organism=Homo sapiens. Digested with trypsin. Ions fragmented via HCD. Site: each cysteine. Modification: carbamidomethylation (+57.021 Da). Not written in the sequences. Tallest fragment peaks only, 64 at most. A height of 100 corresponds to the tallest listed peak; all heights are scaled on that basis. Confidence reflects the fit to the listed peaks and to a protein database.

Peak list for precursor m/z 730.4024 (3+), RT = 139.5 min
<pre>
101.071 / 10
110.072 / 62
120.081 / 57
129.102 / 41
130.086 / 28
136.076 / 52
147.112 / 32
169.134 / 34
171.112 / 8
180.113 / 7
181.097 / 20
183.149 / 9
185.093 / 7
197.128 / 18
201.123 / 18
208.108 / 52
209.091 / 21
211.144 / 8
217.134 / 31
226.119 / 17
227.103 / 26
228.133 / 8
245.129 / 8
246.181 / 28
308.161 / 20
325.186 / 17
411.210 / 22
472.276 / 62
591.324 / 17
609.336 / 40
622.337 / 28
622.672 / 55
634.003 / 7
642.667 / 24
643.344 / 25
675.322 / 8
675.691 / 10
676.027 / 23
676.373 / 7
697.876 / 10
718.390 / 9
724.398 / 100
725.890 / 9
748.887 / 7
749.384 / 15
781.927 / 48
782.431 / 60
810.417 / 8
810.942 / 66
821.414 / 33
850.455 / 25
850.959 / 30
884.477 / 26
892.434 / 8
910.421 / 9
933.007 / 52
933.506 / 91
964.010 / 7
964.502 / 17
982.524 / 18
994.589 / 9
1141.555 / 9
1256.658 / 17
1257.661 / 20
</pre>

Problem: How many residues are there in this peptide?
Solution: 20 residues.

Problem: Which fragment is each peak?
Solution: 724.398 = parent-H2O³⁺; 933.506 = y_17²⁺ iso1; 810.942 = y_15²⁺; 472.276 = y_4; 110.072 = imm H; 782.431 = y_14²⁺; 120.081 = imm F; 622.672 = y_17³⁺ iso1; 208.108 = b_2-H2O; 933.007 = y_17²⁺; 781.927 = b_15-H2O²⁺; 129.102 = y_1-H2O; 609.336 = y_5; 169.134 = int(PV-CO); 821.414 = y_7; 147.112 = y_1; 217.134 = int(PF-CO); 850.959 = b_16-NH3²⁺; 622.337 = y_17³⁺; 130.086 = y_1-NH3; 246.181 = y_2; 884.477 = y_16²⁺; 227.103 = int(PE); 850.455 = b_16-H2O²⁺; 411.210 = y_7²⁺; 209.091 = b_2-NH3; 308.161 = b_3-NH3; 197.128 = int(PV); 591.324 = y_5-H2O; 226.119 = b_2; 325.186 = b_3; 101.071 = a_1; 725.890 = y_13²⁺; 994.589 = b_9; 245.129 = int(PF); 171.112 = int(GL); 228.133 = int(GVA)

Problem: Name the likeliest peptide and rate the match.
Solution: QPVPFGLVRFGVAPDHPEVK [confident]